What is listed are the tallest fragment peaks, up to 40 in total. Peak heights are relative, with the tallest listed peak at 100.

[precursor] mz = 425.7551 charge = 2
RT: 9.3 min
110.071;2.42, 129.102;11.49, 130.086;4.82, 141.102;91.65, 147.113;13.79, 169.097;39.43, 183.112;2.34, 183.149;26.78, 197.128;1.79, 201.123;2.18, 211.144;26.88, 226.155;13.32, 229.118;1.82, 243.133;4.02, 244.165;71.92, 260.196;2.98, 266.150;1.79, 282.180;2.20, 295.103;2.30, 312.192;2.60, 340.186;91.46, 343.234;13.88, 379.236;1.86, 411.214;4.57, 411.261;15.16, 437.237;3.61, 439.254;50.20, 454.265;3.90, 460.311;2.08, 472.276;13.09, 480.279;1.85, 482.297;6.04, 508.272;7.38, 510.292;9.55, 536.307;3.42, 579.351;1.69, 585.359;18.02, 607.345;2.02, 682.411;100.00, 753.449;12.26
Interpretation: EIPVAPPK (0.80)
Neutral mass: 849.496 Da
Marked peaks:
y1-H2O: 129.102
y1-NH3: 130.086
y1: 147.113
y2-H2O: 226.155
b2: 243.133
y2: 244.165
int(APP): 266.150
a3: 312.192
b3: 340.186
a4: 411.261
b4: 439.254
a5: 482.297
b5: 510.292
a6: 579.351
b6: 607.345

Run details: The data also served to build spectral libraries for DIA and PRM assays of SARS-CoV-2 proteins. Enzymatic digestion was performed using trypsin. Note that the instrument was Orbitrap Fusion Lumos.